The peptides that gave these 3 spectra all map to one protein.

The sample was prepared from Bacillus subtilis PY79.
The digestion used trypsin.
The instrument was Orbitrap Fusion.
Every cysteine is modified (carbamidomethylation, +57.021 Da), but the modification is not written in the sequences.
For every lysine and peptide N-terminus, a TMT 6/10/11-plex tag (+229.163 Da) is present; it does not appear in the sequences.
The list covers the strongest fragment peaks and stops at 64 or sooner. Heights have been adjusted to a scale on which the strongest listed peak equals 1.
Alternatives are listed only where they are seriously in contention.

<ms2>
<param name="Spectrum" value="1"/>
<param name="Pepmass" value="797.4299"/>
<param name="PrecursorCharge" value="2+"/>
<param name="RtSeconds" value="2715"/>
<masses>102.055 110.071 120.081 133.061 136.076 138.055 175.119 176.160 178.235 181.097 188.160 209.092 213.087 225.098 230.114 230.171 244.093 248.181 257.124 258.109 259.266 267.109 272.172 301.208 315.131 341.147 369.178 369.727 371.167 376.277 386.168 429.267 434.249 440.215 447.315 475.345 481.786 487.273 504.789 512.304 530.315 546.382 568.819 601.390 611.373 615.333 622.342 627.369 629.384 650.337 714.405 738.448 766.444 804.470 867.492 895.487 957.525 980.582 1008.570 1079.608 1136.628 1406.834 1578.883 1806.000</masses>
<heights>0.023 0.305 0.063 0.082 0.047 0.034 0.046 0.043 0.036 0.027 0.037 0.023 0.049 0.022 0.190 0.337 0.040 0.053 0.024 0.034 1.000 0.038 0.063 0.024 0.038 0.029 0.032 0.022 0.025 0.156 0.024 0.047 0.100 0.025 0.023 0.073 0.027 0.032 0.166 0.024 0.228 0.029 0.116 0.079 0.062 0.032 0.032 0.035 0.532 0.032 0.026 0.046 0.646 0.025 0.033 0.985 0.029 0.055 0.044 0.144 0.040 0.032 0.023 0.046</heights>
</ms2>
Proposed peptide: AGATVHELAGVEPN
Estimated probability: 90%
Peak identities:
895.487  b(7)
766.444  b(6)
629.384  b(5)
230.171  tag ion
110.071  imm. H
530.315  b(4)
230.114  y(2)
504.789  b(8)²⁺
1079.608  b(9)
568.819  b(10)²⁺
133.061  y(1)
601.390  a(5)
611.373  b(5)-H2O
980.582  a(8)
213.087  y(2)-NH3
429.267  b(3)
738.448  a(6)
1008.570  b(8)
1136.628  b(10)
267.109  internal-HE
867.492  a(7)
341.147  y(3)-H2O
440.215  y(4)-H2O
301.208  b(1)
512.304  b(4)-H2O
102.055  imm. E

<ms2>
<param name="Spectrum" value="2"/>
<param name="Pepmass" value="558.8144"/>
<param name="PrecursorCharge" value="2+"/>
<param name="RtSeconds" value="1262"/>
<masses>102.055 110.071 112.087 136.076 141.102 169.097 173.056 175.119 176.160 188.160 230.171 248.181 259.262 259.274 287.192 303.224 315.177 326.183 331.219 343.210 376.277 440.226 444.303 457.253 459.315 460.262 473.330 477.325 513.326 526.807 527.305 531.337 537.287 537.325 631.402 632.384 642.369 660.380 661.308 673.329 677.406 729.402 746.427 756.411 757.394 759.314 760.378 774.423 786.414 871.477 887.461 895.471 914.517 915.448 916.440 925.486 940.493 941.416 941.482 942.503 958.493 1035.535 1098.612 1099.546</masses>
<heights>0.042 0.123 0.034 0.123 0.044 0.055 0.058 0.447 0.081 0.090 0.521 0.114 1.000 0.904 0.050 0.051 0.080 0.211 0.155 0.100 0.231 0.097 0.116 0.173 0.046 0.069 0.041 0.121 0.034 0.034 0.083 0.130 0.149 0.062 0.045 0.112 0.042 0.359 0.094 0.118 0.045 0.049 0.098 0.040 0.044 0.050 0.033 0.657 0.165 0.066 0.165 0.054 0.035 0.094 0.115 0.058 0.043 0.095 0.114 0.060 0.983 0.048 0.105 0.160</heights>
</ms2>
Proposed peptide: TLSENPAR
Estimated probability: 99%
Peak identities:
774.423  b(5)
230.171  tag ion
175.119  y(1)
660.380  b(4)
326.183  y(3)-NH3
457.253  y(4)
786.414  y(7)
331.219  b(1)
531.337  b(3)
673.329  y(6)
444.303  b(2)
632.384  a(4)
343.210  y(3)
746.427  a(5)
440.226  y(4)-NH3
871.477  b(6)
925.486  b(7)-NH3
303.224  a(1)
757.394  b(5)-NH3
102.055  imm. E
642.369  b(4)-H2O
756.411  b(5)-H2O
513.326  b(3)-H2O
112.087  imm. R-NH3

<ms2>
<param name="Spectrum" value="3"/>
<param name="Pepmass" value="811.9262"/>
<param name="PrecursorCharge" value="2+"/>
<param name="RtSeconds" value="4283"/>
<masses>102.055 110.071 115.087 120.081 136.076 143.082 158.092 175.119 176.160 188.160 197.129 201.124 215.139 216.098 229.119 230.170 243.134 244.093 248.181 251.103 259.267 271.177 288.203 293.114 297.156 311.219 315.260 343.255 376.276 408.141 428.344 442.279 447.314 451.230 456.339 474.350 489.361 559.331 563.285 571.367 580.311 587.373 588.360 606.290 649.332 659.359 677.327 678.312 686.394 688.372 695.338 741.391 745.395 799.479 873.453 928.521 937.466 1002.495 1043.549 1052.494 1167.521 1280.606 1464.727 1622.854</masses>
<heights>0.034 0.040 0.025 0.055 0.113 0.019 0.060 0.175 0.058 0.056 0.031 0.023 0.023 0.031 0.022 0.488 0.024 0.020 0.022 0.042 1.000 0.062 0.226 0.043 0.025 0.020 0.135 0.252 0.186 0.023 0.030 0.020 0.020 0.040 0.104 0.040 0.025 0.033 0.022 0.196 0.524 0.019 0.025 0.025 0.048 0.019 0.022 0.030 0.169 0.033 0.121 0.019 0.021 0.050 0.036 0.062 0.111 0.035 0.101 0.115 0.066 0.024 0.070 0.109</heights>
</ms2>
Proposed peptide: LIN(deam)DLEN(deam)YELR
Estimated probability: 99%
Peak identities:
580.311  y(4)
230.170  tag ion
343.255  b(1)
288.203  y(2)
571.367  b(3)
175.119  y(1)
686.394  b(4)
315.260  a(1)
695.338  y(5)
1052.494  y(8)
136.076  imm. Y
937.466  y(7)
1622.854  precursor
456.339  b(2)
1043.549  b(7)
1167.521  y(9)
928.521  b(6)
271.177  y(2)-NH3
158.092  y(1)-NH3
799.479  b(5)
293.114  internal-YE
102.055  imm. E
428.344  a(2)
678.312  y(5)-NH3
243.134  internal-LE
1280.606  y(10)
201.124  internal-IN(deam)-CO
408.141  internal-EN(deam)Y
215.139  internal-LE-CO
229.119  internal-IN(deam)
677.327  y(5)-H2O
563.285  y(4)-NH3

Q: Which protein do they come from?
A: Probable NADH-dependent butanol dehydrogenase 1 (yugJ, O05239).

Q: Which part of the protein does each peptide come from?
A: AGATVHELAGVEPN (58-71), LINDLENYELR (231-241), TLSENPAR (296-303).

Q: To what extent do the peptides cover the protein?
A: Coverage: 33 of 387 residues, 9%.